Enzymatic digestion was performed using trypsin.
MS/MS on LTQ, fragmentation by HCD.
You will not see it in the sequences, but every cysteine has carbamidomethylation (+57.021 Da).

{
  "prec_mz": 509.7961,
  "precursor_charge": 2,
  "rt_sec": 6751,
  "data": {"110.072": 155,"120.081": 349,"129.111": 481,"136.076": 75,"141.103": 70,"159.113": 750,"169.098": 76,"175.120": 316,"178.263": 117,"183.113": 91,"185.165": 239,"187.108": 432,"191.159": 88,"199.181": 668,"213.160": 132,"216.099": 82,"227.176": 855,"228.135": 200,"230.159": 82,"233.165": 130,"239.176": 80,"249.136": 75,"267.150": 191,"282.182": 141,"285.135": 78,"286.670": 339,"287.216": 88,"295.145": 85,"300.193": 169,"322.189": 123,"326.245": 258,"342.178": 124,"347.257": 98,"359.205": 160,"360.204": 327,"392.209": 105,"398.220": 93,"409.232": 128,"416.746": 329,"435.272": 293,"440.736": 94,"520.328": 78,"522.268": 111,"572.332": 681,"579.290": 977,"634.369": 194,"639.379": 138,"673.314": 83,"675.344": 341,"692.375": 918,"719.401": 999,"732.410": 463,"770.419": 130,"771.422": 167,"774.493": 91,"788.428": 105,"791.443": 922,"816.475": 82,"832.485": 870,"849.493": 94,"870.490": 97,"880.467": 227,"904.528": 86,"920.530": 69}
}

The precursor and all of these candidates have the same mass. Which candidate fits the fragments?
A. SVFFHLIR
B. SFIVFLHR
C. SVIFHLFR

Which one? C, SVIFHLFR.

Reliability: 0.99
Peak labels:
110.072 → Imm-H
120.081 → Imm-F
159.113 → a2
169.098 → b2-H2O
175.120 → y1
187.108 → b2
282.182 → b3-H2O
286.670 → y4++
300.193 → b3
322.189 → y2
360.204 → y5++
398.220 → internal IFH
416.746 → y6++
435.272 → y3
572.332 → y4
719.401 → y5
832.485 → y6
Probable co-eluting peptide: LLVLGYPSR (2+), giving b2 227.176, b3 326.245, y3 359.205, y4 522.268, y5 579.290, y6 692.375, y7 791.443, y8 904.528